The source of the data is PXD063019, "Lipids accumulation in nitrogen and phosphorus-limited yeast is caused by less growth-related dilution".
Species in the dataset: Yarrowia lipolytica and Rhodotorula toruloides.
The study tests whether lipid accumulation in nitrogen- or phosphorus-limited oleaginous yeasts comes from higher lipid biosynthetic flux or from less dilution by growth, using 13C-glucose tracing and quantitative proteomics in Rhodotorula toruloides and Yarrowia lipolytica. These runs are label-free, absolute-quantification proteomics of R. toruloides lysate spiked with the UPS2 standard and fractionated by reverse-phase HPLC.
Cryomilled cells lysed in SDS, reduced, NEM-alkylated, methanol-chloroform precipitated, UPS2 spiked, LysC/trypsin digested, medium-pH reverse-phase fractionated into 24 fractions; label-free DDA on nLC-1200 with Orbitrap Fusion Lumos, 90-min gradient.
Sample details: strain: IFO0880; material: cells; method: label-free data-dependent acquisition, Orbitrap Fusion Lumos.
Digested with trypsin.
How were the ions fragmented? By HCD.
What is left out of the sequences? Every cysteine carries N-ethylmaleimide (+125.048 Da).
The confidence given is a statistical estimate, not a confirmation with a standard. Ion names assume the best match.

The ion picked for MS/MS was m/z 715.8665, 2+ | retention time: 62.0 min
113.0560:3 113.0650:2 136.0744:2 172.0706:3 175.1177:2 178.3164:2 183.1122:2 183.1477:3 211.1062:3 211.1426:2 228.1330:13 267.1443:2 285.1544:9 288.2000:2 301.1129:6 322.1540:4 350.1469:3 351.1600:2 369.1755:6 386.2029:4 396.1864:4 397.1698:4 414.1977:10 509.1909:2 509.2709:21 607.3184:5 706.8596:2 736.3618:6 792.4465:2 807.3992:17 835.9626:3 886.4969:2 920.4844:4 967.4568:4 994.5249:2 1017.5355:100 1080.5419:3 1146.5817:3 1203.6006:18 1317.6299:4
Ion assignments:
172.0706,NG internal
175.1177,y1+
183.1477,PI-CO internal
211.1062,b2-NH3+
211.1426,PI internal
228.1330,b2+
267.1443,b3-H2O+
285.1544,b3+
301.1129,NGE internal
386.2029,a4+
396.1864,b4-H2O+
397.1698,b4-NH3+
414.1977,b4+
509.2709,y9++
607.3184,y5+
706.8596,parent-H2O++
736.3618,y6+
807.3992,y7+
920.4844,y8+
1017.5355,y9+
1146.5817,y10+
1203.6006,y11+
1317.6299,y12+
Peptide candidates: {"INGEPIAEDVFAR": "99%"}
Modifications: none; Formula: C63H99N17O21; Monoisotopic mass: 1429.7201 Da; Error: -1.2 ppm; Intensity explained: 84%; Neutral mass: 1429.718 Da